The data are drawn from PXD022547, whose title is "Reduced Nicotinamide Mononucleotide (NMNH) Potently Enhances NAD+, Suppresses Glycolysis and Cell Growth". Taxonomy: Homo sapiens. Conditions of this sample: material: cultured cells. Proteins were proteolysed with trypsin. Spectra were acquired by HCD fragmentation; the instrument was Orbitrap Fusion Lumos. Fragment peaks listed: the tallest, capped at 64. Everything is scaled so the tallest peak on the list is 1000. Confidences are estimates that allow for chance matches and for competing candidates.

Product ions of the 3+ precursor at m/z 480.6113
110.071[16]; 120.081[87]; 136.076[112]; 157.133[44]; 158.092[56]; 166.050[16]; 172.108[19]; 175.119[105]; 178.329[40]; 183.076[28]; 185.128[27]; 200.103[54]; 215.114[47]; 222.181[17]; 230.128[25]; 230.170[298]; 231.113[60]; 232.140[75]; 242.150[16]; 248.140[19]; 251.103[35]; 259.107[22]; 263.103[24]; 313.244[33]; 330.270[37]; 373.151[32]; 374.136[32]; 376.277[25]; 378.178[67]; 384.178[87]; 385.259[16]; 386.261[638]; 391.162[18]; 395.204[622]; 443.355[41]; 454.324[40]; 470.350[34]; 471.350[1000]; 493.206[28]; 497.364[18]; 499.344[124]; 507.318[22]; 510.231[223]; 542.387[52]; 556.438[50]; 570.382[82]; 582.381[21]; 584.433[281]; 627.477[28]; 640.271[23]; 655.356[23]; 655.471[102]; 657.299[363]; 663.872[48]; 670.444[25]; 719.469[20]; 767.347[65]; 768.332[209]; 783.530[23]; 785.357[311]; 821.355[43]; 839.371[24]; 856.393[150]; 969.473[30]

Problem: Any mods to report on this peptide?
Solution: Yes - a TMT 6/10/11-plex tag on K2.

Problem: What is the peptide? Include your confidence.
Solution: LK[+229.1629]LAQFDYGR
Assignment confidence: very high
Other candidates: none in contention

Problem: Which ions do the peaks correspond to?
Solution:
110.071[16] unassigned; 120.081[87] imm. F; 136.076[112] imm. Y; 157.133[44] internal-LA-CO; 158.092[56] y1-NH3+; 166.050[16] unassigned; 172.108[19] internal-AQ-CO; 175.119[105] y1+; 178.329[40] unassigned; 183.076[28] unassigned; 185.128[27] internal-LA; 200.103[54] internal-AQ; 215.114[47] y2-NH3+; 222.181[17] unassigned; 230.128[25] unassigned; 230.170[298] whole tag; 231.113[60] unassigned; 232.140[75] y2+; 242.150[16] unassigned; 248.140[19] unassigned; 251.103[35] unassigned; 259.107[22] unassigned; 263.103[24] internal-FD; 313.244[33] unassigned; 330.270[37] unassigned; 373.151[32] unassigned; 374.136[32] unassigned; 376.277[25] unassigned; 378.178[67] y3-NH3+; 384.178[87] y6-H2O++; 385.259[16] unassigned; 386.261[638] unassigned; 391.162[18] internal-QFD; 395.204[622] y3+; 443.355[41] a2+; 454.324[40] b2-NH3+; 470.350[34] unassigned; 471.350[1000] b2+; 493.206[28] y4-NH3+; 497.364[18] unassigned; 499.344[124] unassigned; 507.318[22] unassigned; 510.231[223] y4+; 542.387[52] internal-K[+229.1629]LA; 556.438[50] a3+; 570.382[82] unassigned; 582.381[21] unassigned; 584.433[281] b3+; 627.477[28] a4+; 640.271[23] y5-NH3+; 655.356[23] y9-NH3++; 655.471[102] b4+; 657.299[363] y5+; 663.872[48] y9++; 670.444[25] internal-K[+229.1629]LAQ; 719.469[20] unassigned; 767.347[65] y6-H2O+; 768.332[209] y6-NH3+; 783.530[23] b5+; 785.357[311] y6+; 821.355[43] unassigned; 839.371[24] y7-NH3+; 856.393[150] y7+; 969.473[30] y8+